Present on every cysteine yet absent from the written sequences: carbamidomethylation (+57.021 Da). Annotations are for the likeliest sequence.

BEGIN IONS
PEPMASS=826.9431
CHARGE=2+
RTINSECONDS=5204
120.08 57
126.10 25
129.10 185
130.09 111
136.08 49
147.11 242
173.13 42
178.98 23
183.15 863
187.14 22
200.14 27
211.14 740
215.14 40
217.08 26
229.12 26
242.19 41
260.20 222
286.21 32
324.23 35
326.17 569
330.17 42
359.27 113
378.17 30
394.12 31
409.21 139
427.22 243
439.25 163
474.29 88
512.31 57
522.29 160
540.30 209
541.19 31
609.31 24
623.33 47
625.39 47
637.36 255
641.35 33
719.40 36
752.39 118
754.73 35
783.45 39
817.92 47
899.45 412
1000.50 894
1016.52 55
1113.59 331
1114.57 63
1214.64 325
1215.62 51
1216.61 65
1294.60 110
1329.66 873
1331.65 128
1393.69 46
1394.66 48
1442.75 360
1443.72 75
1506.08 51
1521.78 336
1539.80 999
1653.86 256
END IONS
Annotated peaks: 147.11 y1+ | 260.20 y2+ | 359.27 y3+ | 474.29 y4+ | 637.36 y5+ | 752.39 y6+ | 899.45 y7+ | 1000.50 y8+ | 1113.59 y9+ | 1214.64 y10+ | 1329.66 y11+ | 1442.75 y12+ | 1539.80 y13+ | 211.14 b2+ | 324.23 b3+ | 439.25 b4+ | 540.30 b5+ | 1016.52 b9+ | 1393.69 b12+ | 129.10 y1-H2O+ | 130.09 y1-NH3+ | 242.19 y2-H2O+ | 1521.78 y13-H2O+ | 522.29 b5-H2O+ | 183.15 a2+ | 512.31 a5+ | 187.14 int(TL-CO) | 215.14 int(TL) | 217.08 int(DT) | 229.12 int(ID) | 326.17 int(PID) | 378.17 int(YDV) | 394.12 int(DYD) | 427.22 int(PIDT) | 120.08 Imm-F | 136.08 Imm-Y
What it could be:
#1 IPIDTLTFDYDVLK (0.99)
Monoisotopic mass: 1651.8709 Da; Precursor error: +0.5 ppm; Matched intensity: 86%; Protein match: Dynein heavy chain at 62B (Dhc62B, Q7KVA7); Position in protein: 3838-3851; Measured neutral mass: 1651.872 Da; Order taken from the database: none

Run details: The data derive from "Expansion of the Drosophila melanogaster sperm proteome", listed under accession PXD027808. Sampled organism(s): Drosophila melanogaster. Recorded for this sample: strain: w1118; material: sperm from seminal vesicles; time: 7 days old; medium: cornmeal medium. Proteolysis was carried out with trypsin. The data come from Q Exactive.